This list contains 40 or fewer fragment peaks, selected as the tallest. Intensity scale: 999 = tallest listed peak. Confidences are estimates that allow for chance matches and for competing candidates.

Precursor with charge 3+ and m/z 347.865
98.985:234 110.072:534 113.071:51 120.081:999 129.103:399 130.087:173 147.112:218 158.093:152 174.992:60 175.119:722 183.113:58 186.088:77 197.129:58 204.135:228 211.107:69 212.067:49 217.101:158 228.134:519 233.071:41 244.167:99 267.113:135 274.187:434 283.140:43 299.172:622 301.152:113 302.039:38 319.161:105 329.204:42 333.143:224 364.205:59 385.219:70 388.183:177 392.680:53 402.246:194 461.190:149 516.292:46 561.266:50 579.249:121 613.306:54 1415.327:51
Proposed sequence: INALNNQVR
How sure: high
Modifications: none | Calculated mass: 1040.5727 Da | Intensity explained: 38% | Bond coverage: 6 of 8 | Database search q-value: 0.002 | Neutral mass: 1040.573 Da | Order not shown by the fragments: I1-N2, L4-N5
Ion assignments: 175.119 = y1, 274.187 = y2, 402.246 = y3, 516.292 = y4, 228.134 = b2, 299.172 = b3, 158.093 = y1-NH3, 385.219 = y3-NH3, 613.306 = y5-NH3, 211.107 = b2-NH3

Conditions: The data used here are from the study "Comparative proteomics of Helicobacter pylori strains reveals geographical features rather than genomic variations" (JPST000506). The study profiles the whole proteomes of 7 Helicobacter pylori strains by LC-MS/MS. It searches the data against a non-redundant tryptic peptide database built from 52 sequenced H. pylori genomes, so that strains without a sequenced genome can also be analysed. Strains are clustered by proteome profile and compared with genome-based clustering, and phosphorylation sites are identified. Experimental condition: organism: Helicobacter pylori. Protease for the digest: trypsin.